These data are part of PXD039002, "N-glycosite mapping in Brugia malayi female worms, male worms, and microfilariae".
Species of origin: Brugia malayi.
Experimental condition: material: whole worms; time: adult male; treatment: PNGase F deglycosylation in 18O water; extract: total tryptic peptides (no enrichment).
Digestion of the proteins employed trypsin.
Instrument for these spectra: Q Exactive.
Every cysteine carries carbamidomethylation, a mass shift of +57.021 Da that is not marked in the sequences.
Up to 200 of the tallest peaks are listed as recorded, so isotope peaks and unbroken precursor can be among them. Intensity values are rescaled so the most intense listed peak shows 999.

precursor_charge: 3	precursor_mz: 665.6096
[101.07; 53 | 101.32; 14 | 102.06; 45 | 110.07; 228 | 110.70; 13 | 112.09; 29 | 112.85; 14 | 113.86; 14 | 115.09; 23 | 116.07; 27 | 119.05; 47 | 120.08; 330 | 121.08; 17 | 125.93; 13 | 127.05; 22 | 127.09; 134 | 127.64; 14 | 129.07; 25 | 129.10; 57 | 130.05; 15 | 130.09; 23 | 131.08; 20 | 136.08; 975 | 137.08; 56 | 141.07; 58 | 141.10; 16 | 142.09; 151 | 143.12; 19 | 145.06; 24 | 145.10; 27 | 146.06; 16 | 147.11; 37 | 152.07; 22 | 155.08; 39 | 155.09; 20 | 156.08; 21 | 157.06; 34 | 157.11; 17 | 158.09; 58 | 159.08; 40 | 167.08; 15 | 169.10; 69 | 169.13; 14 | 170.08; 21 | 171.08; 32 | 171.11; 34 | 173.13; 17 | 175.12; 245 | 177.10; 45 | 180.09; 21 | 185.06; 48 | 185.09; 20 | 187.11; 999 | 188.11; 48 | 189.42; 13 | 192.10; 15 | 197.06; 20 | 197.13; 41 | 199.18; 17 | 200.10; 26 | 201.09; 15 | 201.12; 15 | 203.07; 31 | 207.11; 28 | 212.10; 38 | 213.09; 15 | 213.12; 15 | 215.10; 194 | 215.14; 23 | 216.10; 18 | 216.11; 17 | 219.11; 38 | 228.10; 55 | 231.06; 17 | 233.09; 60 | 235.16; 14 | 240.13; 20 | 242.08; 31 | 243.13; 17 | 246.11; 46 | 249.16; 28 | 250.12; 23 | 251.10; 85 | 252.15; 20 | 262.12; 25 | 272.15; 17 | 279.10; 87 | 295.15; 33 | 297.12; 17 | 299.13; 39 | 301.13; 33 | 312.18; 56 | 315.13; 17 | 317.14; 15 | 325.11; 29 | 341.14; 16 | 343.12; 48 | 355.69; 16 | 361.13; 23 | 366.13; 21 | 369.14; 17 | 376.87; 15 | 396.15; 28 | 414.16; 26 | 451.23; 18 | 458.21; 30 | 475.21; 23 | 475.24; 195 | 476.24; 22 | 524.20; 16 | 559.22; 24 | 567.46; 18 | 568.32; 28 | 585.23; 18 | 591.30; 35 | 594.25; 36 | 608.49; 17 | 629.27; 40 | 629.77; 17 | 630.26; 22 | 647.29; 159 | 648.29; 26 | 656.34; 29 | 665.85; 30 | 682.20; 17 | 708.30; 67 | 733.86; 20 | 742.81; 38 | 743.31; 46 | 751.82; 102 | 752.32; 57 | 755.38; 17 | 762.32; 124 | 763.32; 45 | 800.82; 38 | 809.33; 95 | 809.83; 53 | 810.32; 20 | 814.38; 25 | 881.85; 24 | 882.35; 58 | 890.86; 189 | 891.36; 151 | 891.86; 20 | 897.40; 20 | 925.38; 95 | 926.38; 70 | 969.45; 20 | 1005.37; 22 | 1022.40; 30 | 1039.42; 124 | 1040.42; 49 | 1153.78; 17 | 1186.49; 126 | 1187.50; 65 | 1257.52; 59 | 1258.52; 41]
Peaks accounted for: 175.12 [y1], 312.18 [y2], 475.24 [y3], 647.29 [y5], 762.32 [y6], 925.38 [y7], 1039.42 [y8], 1186.49 [y9], 1257.52 [y10], 629.27 [y10++], 708.30 [y12++], 751.82 [y13++], 890.86 [y15++], 594.25 [y15+++], 215.10 [b2], 809.33 [b8], 157.11 [y1-H2O], 158.09 [y1-NH3], 295.15 [y2-NH3], 458.21 [y3-NH3], 630.26 [y5-NH3], 1022.40 [y8-NH3], 585.23 [y9-NH3++], 742.81 [y13-H2O++], 743.31 [y13-NH3++], 800.82 [y14-NH3++], 881.85 [y15-H2O++], 882.35 [y15-NH3++], 187.11 [a2], 127.05 [int SG-H2O], 131.08 [int GT-CO], 141.07 [int GT-H2O], 145.06 [int SG], 159.08 [int GT], 185.06 [int DS-H2O], 203.07 [int DS], 219.11 [int AF], 228.10 [int SGT-H2O], 246.11 [int SGT], 251.10 [int YD-CO], 262.12 [int FN], 279.10 [int YD], 301.13 [int YH], 317.14 [int SGTA], 361.13 [int DSGT], 366.13 [int YDS], 110.07 [imm(H)], 112.09 [imm(R-NH3)], 120.08 [imm(F)], 136.08 [imm(Y)], 121.08 [imm(F) 13C], 137.08 [imm(Y) 13C], 188.11 [a2 13C], 216.11 [b2 13C], 476.24 [y3 13C], 629.77 [y10++ 13C], 648.29 [y5 13C], 752.32 [y13++ 13C], 763.32 [y6 13C], 810.32 [b8 13C], 891.36 [y15++ 13C], 891.86 [y15++ 13C2], 926.38 [y7 13C], 1040.42 [y8 13C], 1187.50 [y9 13C], 1258.52 [y10 13C]
Candidate sequences:
  DVYDSGTAFNYDGDYHR: 0.99
Precursor mass error: -0.4 ppm; Backbone bonds with an ion: 12 of 16; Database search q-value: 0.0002; Order not fixed by the main ion series: D1-V2, Y3-D4, G6-T7, G13-D14